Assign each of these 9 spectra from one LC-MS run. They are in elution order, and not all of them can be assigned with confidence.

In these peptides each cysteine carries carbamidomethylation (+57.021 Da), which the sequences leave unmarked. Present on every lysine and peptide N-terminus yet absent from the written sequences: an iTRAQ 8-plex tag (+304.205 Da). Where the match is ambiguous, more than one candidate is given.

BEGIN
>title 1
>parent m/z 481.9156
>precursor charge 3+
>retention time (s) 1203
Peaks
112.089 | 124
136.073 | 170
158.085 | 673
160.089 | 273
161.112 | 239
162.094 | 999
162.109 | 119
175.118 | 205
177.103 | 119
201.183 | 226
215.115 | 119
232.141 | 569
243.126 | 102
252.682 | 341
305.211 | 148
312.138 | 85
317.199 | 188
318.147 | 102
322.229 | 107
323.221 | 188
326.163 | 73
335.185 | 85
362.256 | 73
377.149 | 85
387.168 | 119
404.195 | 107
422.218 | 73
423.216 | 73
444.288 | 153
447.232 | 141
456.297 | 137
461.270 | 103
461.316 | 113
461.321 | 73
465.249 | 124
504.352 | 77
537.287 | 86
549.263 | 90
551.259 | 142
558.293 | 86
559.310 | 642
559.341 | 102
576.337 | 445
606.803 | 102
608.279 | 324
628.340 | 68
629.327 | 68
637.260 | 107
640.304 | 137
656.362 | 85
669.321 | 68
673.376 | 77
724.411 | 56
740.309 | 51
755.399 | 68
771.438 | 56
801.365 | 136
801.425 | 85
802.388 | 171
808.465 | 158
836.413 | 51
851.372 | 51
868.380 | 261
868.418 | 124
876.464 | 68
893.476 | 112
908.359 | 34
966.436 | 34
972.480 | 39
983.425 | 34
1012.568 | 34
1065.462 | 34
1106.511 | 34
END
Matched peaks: 175.118 is y1 +R, 232.141 is y2 +G, 404.195 is y4 +GD, 551.259 is y5 +F, 608.279 is y6 +G, 983.425 is y9 +DPY, 461.316 is b1 +R, 576.337 is b2 +D, 893.476 is b5 +PYG, 606.803 is b8²⁺ +FGD, 215.115 is y2-NH3, 387.168 is y4-NH3, 851.372 is y8-NH3, 559.310 is b2-NH3, 656.362 is b3-NH3, 876.464 is b5-NH3, 318.147 is PYG internal, 377.149 is GFGD internal, 637.260 is PYGFGD internal, 112.089 is Imm-R-NH3, 136.073 is Imm-Y, 305.211 is tag ion
Matches:
  RDPYGFGDGR [0.99]

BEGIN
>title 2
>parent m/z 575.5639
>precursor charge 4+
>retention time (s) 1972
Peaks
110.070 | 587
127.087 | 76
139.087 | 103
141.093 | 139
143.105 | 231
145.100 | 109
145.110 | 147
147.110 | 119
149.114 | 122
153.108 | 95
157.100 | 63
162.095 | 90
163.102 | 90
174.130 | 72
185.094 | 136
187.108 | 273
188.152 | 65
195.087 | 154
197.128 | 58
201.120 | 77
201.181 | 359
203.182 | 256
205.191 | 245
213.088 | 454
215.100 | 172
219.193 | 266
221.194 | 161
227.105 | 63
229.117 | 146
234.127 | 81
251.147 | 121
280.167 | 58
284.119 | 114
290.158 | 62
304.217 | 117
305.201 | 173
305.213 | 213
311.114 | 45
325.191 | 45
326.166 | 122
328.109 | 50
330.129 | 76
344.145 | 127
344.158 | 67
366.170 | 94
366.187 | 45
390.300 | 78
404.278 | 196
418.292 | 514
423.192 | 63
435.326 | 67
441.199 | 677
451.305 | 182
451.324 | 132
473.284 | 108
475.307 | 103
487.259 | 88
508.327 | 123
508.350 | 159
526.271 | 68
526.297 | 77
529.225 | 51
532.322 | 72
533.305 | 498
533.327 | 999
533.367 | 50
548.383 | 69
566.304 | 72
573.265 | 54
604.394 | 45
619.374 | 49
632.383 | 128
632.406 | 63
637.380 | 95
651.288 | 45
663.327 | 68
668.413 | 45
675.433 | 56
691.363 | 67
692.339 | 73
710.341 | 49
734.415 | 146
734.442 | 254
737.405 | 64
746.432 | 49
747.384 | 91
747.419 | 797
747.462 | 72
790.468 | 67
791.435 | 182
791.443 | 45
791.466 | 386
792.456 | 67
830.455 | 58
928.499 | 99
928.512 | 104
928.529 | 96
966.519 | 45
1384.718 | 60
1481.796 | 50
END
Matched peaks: 451.324 is y1 +K, 637.380 is y3 +EG, 734.442 is y4 +P, 791.466 is y5 +G, 928.512 is y6 +H, 1384.718 is y10, 1481.796 is y11 +P, 418.292 is b1 +I, 533.327 is b2 +D, 632.383 is b3 +V, 747.419 is b4 +D, 619.374 is y3-H2O, 390.300 is a1, 604.394 is a3, 330.129 is DVD internal, 344.145 is DID internal, 441.199 is PDID internal, 110.070 is Imm-H, 305.213 is tag ion
Matches:
  IDVDAPDIDIHGPEGK [0.99]

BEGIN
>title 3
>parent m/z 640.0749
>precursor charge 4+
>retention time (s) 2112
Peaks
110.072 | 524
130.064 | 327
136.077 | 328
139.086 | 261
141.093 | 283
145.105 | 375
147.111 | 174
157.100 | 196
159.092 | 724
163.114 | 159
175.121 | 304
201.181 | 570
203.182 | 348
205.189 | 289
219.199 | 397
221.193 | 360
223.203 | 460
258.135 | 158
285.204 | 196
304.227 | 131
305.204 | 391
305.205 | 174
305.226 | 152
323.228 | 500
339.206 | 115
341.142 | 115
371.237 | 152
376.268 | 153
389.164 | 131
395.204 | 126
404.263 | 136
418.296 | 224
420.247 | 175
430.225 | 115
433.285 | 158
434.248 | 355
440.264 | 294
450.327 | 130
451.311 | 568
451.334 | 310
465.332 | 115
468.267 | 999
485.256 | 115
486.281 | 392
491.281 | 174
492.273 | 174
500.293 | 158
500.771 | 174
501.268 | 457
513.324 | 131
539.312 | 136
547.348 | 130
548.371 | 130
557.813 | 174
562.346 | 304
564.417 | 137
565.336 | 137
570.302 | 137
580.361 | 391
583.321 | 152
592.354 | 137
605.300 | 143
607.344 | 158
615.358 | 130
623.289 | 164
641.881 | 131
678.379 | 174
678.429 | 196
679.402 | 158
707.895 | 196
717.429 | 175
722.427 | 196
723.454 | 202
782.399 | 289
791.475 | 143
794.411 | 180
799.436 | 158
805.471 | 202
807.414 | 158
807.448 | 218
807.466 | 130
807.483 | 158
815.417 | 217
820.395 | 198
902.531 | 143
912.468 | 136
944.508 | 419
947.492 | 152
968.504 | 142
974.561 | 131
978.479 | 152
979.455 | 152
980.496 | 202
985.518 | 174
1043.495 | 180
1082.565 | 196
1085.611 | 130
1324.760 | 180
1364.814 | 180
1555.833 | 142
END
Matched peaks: 451.311 is y1 +K, 580.361 is y2 +E, 468.267 is b1 +Y, 565.336 is b2 +P, 807.448 is b4 +IE, 944.508 is b5 +H, 501.268 is b6²⁺ +G, 707.895 is b10²⁺, 562.346 is y2-H2O, 492.273 is b6-H2O²⁺, 1082.565 is b7-H2O, 110.072 is Imm-H, 136.077 is Imm-Y, 159.092 is Imm-W
Matches:
  YPIEHGVVTNWDDM(ox)EK [0.99]

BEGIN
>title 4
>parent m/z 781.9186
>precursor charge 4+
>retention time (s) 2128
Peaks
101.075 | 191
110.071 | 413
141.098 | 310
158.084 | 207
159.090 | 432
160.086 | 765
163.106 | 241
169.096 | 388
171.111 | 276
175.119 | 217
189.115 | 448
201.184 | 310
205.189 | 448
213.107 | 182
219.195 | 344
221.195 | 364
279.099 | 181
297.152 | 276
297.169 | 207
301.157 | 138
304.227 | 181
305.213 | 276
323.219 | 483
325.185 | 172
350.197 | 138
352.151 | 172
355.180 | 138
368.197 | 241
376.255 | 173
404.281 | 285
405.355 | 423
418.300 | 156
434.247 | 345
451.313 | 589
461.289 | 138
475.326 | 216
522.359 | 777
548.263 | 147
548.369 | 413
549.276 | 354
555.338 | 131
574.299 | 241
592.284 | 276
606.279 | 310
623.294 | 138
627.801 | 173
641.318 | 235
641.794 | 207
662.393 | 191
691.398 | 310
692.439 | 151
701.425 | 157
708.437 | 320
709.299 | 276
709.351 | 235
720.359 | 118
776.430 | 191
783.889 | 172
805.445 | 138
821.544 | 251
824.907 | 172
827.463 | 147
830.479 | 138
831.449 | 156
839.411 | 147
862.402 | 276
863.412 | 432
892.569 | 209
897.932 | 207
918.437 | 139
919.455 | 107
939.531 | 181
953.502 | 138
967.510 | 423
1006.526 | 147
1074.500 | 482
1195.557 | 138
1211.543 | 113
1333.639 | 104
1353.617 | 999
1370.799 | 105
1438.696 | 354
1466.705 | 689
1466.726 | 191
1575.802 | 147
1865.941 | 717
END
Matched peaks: 451.313 is y1 +K, 522.359 is y2 +A, 708.437 is y3 +W, 892.569 is y5 +AL, 434.247 is b1 +E, 549.276 is b2 +D, 709.299 is b3 +C, 1074.500 is b7, 1211.543 is b8 +H, 606.279 is b8²⁺, 641.794 is b9²⁺ +A, 1353.617 is b10 +A, 1466.705 is b11 +L, 897.932 is b15²⁺, 1865.941 is b16 +A, 691.398 is y3-NH3, 824.907 is b13-H2O²⁺, 368.197 is APAQ internal, 110.071 is Imm-H, 159.090 is Imm-W, 305.213 is tag ion
Matches:
  EDCPGPNHAALVTGAAPAQAALWAK [0.99]

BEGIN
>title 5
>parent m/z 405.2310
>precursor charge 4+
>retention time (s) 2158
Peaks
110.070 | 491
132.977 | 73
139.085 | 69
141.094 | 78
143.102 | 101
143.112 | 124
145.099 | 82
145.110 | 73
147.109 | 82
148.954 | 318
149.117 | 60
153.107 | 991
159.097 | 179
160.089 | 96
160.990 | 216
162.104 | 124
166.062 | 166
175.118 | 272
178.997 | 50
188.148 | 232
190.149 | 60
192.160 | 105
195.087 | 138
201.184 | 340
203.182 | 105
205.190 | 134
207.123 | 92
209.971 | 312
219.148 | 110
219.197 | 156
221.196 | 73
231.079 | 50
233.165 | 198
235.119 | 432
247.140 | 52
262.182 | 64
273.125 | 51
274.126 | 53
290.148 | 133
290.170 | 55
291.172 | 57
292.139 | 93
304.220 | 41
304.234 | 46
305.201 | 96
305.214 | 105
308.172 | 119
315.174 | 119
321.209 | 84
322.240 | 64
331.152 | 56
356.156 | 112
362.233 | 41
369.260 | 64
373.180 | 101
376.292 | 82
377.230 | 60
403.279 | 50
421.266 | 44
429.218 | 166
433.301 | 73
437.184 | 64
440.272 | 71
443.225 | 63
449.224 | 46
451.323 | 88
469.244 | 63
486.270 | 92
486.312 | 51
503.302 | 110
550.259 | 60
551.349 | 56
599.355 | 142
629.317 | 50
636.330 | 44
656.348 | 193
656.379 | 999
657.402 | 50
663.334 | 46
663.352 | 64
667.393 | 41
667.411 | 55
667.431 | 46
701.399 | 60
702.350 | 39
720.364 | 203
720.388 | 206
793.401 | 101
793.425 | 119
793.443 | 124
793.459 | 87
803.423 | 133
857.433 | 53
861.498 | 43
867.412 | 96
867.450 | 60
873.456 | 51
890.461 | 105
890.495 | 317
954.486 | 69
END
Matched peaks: 175.118 is y1 +R, 290.148 is y2 +D, 437.184 is y3 +M(ox), 550.259 is y4 +I, 663.352 is y5 +L, 720.364 is y6 +G, 857.433 is y7 +H, 429.218 is y7²⁺, 954.486 is y8 +P, 551.349 is b2 +VF, 486.270 is y4-CH4SO, 599.355 is y5-CH4SO, 702.350 is y6-H2O, 376.292 is a1, 110.070 is Imm-H, 305.214 is tag ion
Matches:
  VFIPHGLIM(ox)DR [0.90]

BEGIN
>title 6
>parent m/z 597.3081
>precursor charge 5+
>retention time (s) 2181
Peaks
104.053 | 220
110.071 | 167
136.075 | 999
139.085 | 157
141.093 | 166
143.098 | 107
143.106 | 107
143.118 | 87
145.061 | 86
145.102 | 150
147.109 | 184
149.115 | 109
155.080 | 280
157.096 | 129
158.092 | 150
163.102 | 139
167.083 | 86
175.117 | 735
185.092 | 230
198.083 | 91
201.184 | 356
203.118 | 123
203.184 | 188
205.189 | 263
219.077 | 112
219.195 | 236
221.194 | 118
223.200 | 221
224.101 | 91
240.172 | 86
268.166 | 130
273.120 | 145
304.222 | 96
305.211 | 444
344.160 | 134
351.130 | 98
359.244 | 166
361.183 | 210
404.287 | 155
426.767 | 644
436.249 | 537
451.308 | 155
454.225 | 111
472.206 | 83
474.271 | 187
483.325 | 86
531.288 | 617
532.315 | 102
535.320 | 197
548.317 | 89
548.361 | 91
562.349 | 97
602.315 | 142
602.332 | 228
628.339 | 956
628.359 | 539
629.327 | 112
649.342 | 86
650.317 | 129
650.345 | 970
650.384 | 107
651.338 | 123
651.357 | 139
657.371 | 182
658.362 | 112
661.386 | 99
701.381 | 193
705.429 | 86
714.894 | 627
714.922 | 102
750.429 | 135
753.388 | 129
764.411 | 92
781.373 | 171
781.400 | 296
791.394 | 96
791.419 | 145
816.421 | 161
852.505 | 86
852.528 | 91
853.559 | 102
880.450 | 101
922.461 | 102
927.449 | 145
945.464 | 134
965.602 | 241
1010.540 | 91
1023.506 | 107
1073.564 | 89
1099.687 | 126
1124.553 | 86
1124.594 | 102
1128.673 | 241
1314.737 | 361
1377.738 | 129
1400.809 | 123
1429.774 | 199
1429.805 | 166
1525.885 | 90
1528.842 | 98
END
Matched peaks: 175.117 is y1 +R, 361.183 is y3 +AD, 474.271 is y4 +I, 531.288 is y5 +G, 628.339 is y6 +P, 791.394 is y7 +Y, 922.461 is y8 +M, 1023.506 is y9 +T, 1124.553 is y10 +T, 852.528 is b2 +KD, 426.767 is b2²⁺, 1128.673 is b4 +LY, 158.092 is y1-NH3, 273.120 is y2-NH3, 344.160 is y3-NH3, 268.166 is PGI internal, 454.225 is PGIAD internal, 104.053 is Imm-M, 136.075 is Imm-Y, 305.211 is tag ion
Matches:
  KDLYANNVMSGGTTMYPGIADR [0.99]

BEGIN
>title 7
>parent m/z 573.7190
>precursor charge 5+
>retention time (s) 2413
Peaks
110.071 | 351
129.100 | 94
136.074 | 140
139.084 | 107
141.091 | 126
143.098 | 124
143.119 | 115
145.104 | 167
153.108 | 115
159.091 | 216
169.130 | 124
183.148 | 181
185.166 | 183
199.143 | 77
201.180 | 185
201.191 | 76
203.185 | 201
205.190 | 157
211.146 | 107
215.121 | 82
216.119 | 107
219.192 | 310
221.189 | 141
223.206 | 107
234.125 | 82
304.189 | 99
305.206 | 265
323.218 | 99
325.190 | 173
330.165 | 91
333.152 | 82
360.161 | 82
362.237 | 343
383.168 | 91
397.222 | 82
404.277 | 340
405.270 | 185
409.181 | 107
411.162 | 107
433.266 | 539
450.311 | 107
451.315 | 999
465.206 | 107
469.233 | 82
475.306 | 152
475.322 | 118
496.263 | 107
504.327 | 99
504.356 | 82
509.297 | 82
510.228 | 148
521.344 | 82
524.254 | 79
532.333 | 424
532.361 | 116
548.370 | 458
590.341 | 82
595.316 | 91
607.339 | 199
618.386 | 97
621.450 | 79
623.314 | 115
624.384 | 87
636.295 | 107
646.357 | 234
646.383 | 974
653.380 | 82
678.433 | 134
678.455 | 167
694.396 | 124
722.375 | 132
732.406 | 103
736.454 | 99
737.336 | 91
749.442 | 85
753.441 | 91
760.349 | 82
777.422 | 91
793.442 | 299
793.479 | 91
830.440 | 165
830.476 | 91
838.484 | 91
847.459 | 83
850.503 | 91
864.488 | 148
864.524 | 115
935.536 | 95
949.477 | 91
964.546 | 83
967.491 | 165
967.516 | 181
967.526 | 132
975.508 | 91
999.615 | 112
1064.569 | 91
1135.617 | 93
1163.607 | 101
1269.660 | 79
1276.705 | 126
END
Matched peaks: 451.315 is y1 +K, 678.455 is y4 +GGI, 838.484 is y5 +C, 935.536 is y6 +P, 362.237 is b1 +G, 433.266 is b2 +A, 532.333 is b3 +V, 646.383 is b4 +N, 793.442 is b5 +F, 864.488 is b6 +A, 1163.607 is y9-NH3, 847.459 is b6-NH3, 405.270 is a2, 618.386 is a4, 330.165 is ITD internal, 409.181 is DGHV internal, 411.162 is TDGH internal, 110.071 is Imm-H
Matches:
  GAVNFAVVITDGHVTGSPCGGIK [0.90]

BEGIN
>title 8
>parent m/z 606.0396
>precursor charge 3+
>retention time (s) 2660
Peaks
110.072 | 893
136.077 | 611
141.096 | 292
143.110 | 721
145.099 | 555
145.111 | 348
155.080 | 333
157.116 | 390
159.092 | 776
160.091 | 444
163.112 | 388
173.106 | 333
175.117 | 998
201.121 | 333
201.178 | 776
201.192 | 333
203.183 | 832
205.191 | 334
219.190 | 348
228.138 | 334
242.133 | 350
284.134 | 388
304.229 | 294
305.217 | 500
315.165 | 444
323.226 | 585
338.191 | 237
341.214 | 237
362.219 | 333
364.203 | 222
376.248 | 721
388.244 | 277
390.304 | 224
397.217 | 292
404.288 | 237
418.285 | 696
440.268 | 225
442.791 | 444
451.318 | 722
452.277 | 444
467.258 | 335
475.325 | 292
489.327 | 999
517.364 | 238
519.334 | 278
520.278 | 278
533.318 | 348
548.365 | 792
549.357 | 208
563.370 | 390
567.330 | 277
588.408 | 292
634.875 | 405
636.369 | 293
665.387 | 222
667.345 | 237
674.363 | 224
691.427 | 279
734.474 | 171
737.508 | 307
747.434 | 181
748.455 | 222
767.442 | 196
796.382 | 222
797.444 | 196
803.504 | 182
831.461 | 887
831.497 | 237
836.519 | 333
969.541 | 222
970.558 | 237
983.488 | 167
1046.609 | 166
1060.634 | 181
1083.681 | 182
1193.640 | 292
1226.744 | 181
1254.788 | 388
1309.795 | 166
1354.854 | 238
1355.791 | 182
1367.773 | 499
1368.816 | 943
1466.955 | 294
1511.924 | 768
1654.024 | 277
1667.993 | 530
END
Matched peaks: 175.117 is y1 +R, 548.365 is y4 +LLF, 831.461 is y7 +PGE, 376.248 is b1 +A, 489.327 is b2 +L, 588.408 is b3 +V, 634.875 is b9²⁺, 691.427 is b10²⁺ +L, 969.541 is y8-H2O, 970.558 is y8-NH3, 1309.795 is y11-H2O
Matches:
  ALVQLRPGELLFR [0.60]

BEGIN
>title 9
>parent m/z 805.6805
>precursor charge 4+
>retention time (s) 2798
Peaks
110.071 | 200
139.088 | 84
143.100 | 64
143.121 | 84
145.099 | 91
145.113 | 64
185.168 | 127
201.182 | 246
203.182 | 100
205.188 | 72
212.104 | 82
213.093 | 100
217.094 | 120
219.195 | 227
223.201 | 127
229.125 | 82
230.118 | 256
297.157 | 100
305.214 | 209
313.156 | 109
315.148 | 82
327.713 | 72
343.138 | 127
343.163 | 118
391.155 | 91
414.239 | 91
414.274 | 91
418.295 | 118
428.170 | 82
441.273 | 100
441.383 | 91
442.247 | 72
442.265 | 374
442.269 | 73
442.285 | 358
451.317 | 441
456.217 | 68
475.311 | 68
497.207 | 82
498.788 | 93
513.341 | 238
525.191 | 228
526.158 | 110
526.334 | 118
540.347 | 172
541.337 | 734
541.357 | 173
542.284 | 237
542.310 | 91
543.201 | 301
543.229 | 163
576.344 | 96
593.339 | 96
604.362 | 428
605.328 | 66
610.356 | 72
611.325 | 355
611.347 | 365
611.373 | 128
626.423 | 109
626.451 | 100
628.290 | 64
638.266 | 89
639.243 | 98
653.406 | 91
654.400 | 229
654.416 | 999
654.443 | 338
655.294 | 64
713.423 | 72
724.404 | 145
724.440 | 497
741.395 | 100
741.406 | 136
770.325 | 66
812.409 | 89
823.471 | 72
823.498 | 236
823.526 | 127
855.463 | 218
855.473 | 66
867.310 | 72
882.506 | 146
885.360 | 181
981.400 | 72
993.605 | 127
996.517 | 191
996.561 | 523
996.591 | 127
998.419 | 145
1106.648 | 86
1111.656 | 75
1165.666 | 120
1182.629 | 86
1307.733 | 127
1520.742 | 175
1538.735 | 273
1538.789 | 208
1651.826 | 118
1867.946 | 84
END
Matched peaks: 451.317 is y1 +K, 611.347 is y2 +C, 724.440 is y3 +L, 823.498 is y4 +V, 993.605 is y6 +GI, 1165.666 is y8 +GD, 442.269 is b1 +H, 541.337 is b2 +V, 654.416 is b3 +I, 327.713 is b3²⁺, 882.506 is b5 +PM, 996.561 is b6 +N, 498.788 is b6²⁺, 593.339 is y2-H2O, 1520.742 is b11-NH3, 1867.946 is b14-NH3, 414.274 is a1, 513.341 is a2, 626.423 is a3, 343.163 is NDL internal, 110.071 is Imm-H, 305.214 is tag ion
Matches:
  HVIPMNPNTNDLFSAVGDGIVLCK [0.90]

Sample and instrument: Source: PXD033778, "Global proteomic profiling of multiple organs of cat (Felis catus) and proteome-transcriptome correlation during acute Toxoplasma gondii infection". The specimen is from Felis catus. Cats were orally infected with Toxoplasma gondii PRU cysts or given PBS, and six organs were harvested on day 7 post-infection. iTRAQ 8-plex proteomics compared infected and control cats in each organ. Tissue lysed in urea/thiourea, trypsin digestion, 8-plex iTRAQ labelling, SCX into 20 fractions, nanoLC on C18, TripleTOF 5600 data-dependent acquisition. Experimental condition: time: 7 days post-infection. Proteolysis: trypsin. Tandem mass spectra were obtained on TripleTOF 5600.